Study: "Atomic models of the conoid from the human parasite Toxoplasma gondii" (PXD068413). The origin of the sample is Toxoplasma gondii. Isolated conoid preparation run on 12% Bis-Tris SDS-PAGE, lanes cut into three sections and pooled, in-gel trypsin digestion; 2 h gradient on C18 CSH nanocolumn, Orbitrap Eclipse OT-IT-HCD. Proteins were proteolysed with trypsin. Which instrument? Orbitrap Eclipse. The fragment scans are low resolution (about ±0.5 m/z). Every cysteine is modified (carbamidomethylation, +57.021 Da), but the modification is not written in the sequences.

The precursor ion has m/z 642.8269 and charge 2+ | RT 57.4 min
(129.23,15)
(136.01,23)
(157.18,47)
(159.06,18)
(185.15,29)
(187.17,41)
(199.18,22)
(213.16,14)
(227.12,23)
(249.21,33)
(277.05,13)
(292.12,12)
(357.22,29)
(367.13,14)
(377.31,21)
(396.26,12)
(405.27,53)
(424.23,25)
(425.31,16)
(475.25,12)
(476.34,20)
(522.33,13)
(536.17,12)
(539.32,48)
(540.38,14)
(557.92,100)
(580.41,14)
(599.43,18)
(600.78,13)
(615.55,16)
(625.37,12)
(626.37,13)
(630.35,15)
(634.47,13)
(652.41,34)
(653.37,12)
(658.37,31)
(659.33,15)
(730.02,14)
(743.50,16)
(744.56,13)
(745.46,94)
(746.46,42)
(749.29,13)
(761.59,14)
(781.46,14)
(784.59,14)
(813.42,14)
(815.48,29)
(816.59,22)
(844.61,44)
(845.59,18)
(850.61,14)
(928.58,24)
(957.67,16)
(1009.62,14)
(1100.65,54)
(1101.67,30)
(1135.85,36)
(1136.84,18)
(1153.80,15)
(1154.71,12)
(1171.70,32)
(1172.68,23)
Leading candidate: IAGDLYLN(deam)GYGK
How sure: fairly confident
Other contenders: n/a
Theoretical neutral mass: 1283.6398 Da; Protein's organism: Toxoplasma gondii; Stretches of unproven order: G3-D4, Y10-K12
Assigned peaks:
129.23  y1-H2O
136.01  Imm-Y
157.18  a2
185.15  b2
187.17  y2-NH3
357.22  b4
367.13  y3
424.23  y4
522.33  y5-NH3 or y9²⁺
539.32  y5
540.38  y5 13C
652.41  y6
653.37  y6 13C
815.48  y7
928.58  y8
1100.65  y10
1101.67  y10 13C
1171.70  y11
1172.68  y11 13C